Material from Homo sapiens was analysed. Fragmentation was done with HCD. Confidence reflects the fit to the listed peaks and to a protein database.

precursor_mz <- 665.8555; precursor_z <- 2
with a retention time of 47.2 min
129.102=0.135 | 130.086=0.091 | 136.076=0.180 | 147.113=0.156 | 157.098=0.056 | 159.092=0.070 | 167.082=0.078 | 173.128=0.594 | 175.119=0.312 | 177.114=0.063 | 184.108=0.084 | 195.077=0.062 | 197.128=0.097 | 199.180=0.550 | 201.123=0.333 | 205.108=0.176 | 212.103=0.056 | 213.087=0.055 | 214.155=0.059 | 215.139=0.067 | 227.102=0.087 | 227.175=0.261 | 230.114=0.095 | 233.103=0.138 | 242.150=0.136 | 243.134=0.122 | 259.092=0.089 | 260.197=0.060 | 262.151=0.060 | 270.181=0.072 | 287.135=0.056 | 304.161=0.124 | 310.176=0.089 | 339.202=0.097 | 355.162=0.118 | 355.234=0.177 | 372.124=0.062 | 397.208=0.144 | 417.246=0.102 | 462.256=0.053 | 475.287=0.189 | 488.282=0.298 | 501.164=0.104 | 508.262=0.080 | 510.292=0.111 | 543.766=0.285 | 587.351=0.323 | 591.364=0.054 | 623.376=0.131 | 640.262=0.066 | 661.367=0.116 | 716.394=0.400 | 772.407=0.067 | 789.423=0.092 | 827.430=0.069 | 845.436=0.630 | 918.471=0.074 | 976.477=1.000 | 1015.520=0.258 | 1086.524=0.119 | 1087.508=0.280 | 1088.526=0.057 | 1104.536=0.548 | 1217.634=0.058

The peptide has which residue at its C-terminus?
Arginine, i.e. R.

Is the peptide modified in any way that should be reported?
No, nothing to report.

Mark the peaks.
175.119 -> y1, 304.161 -> y2, 417.246 -> y3, 488.282 -> y4, 587.351 -> y5, 716.394 -> y6, 845.436 -> y7, 976.477 -> y8, 1104.536 -> y9, 227.175 -> b2, 355.234 -> b3, 287.135 -> y2-NH3, 827.430 -> y7-H2O, 1086.524 -> y9-H2O, 1087.508 -> y9-NH3, 543.766 -> y9-H2O++, 199.180 -> a2, 214.155 -> int LQ-CO, 215.139 -> int IE-CO, 242.150 -> int LQ, 243.134 -> int IE, 259.092 -> int EE

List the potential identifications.
LLQMEEVAIER, probability 99%

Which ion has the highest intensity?
The signal at m/z 976.477 is annotated y8: the last 8 residues (MEEVAIER), charge 1+.

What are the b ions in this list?
b2 and b3.

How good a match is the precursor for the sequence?
The m/z calculates to 665.8554, so the error is +0.2 ppm.